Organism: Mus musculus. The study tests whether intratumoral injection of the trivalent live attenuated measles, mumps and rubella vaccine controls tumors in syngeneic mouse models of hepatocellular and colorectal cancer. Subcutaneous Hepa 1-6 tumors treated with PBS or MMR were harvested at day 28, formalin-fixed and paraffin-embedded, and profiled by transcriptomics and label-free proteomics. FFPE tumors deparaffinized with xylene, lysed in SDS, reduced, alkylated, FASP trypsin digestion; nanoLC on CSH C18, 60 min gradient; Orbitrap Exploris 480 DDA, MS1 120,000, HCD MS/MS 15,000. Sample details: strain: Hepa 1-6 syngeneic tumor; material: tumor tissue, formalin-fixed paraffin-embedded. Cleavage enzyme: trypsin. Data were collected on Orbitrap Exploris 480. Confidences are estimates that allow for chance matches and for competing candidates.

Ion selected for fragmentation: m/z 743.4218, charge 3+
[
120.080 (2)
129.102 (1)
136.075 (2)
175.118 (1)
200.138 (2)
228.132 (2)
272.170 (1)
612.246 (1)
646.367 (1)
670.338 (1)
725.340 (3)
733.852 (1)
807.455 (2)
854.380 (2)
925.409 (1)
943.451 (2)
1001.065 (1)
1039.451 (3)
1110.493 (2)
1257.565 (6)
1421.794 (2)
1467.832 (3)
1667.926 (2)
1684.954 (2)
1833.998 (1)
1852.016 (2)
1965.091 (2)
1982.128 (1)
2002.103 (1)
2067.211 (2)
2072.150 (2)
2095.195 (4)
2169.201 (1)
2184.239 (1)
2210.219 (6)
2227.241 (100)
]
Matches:
  RAPAAPSRPTIIRPAEPSLLD, 0.90
Theoretical neutral mass: 2227.2437 Da
Intensity explained: 15%
Bonds covered: 6 of 20
Protein match: Dynamin-2 (Dnm2, P39054)
Species: Mus musculus
Measured neutral mass: 2227.244 Da
Residues the ladder does not order: P3-R8, P9-E16, P17-L19
Annotated peaks: 1421.794 [y13], 1001.065 [y19 2+], 2072.150 [y20], 807.455 [b8], 1684.954 [b16], 1982.128 [b19], 2095.195 [b20], 1467.832 [b14-NH3], 1667.926 [b16-NH3], 1852.016 [b18-NH3], 1965.091 [b19-NH3], 2067.211 [a20]